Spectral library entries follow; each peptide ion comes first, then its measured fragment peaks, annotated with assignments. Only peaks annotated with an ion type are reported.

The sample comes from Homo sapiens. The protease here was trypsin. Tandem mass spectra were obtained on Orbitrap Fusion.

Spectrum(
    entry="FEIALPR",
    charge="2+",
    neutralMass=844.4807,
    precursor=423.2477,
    msms={
    120.0807: (938, "imm. F"),
    175.1194: (200, "y1"),
    249.1241: (671, "a2"),
    255.1453: (287, "y2-NH3"),
    272.1728: (190, "y2"),
    277.1185: (361, "b2"),
    456.2953: (485, "y4"),
    569.3814: (999, "y5"),
    698.4225: (336, "y6")
}
)
Estimated confidence: 99%

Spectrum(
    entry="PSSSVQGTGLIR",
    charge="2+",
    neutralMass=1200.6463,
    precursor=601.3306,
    msms={
    157.0970: (302, "a2"),
    167.0822: (92, "b2-H2O"),
    175.1195: (149, "y1"),
    185.0925: (343, "b2"),
    254.1142: (303, "b3-H2O"),
    272.1269: (184, "b3"),
    341.1473: (302, "b4-H2O"),
    359.1587: (179, "b4"),
    440.2158: (172, "b5-H2O"),
    458.3128: (96, "y4"),
    559.3625: (98, "y5"),
    616.3809: (693, "y6"),
    727.4100: (218, "y7-NH3"),
    744.4404: (999, "y7"),
    843.5101: (447, "y8"),
    930.5391: (339, "y9"),
    1017.5746: (635, "y10"),
    1086.5985: (114, "y11-H2O"),
    1104.6077: (635, "y11")
}
)
Estimated confidence: 99%